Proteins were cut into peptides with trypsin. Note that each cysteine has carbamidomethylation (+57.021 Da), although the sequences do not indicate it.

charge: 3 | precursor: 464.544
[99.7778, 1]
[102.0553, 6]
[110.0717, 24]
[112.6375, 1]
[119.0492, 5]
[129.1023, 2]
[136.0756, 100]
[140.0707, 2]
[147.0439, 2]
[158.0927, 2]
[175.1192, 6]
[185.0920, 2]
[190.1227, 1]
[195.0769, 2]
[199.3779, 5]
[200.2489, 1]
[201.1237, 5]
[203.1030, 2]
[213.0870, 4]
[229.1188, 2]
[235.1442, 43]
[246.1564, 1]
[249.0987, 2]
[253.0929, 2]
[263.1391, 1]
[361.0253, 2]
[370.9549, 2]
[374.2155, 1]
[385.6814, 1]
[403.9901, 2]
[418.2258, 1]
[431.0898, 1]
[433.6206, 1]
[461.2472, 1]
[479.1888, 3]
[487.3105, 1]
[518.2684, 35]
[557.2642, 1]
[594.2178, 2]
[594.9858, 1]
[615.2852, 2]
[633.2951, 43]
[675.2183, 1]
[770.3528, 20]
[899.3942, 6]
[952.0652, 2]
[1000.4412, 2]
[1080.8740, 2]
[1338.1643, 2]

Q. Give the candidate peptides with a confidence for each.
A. YVETEHDGSQAR
Probability correct: 99%
Other possibilities: -

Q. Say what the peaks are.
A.
E immonium: 102.0553
H immonium: 110.0717
Y immonium: 136.0756
y1-NH3: 158.0927
y1: 175.1192
internal VE-CO: 201.1237
internal VE: 229.1188
a2: 235.1442
y2: 246.1564
internal HD: 253.0929
b2: 263.1391
y3: 374.2155
y7++: 385.6814
y4: 461.2472
y5: 518.2684
y6-H2O: 615.2852
y6: 633.2951
y7: 770.3528
y8: 899.3942
y9: 1000.4412